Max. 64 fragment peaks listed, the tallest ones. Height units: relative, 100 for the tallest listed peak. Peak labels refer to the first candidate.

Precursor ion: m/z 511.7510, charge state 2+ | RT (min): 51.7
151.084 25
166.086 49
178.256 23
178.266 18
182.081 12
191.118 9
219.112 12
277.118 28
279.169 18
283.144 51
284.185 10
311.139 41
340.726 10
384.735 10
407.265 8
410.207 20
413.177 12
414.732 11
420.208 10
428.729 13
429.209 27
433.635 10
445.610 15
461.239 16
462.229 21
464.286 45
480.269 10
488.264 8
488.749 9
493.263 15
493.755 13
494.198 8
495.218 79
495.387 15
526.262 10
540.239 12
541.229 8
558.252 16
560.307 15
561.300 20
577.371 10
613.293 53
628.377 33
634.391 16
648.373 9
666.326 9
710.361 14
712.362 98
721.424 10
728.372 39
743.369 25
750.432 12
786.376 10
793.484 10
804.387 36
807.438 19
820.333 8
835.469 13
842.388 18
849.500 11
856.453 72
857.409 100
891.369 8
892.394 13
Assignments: 166.09 -> y_1; 191.12 -> a_2; 219.11 -> b_2; 277.12 -> y_2-H2O; 420.21 -> b_8-H2O^2; 429.21 -> b_8^2; 710.36 -> b_7-H2O; 728.37 -> b_7; 786.38 -> y_7-H2O; 804.39 -> y_7; 857.41 -> b_8
Peptide candidates:
1. FAATHSLEF (confidence 90%)
Error: +0.5 ppm
Intensity explained: 24%
Cleavages seen: 3 of 8
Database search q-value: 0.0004
From protein: Alpha-mannosidase 2x (MAN2A2, P49641)
Protein positions: 322-330
Order not shown by the fragments: F1-A2, A3-L7
Likely also present: GENSGIGKLF, charge 2, m/z 511.27; its peaks: 279.17 -> y_2; 407.27 -> y_3; 464.29 -> y_4; 558.25 -> b_6; 577.37 -> y_5; 634.39 -> y_6; 721.42 -> y_7; 743.37 -> b_8; 835.47 -> y_8; 856.45 -> b_9

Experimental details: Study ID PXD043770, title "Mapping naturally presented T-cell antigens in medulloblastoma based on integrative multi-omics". Sample source (organism): Homo sapiens. Recorded for this sample: material: brain tumor tissue; clinical group: medulloblastoma; extract: HLA class I immunoprecipitation (W6/32). Digestion: none; peptides measured without protease treatment. The instrument in this experiment was Orbitrap Fusion Lumos; ions were fragmented by CID.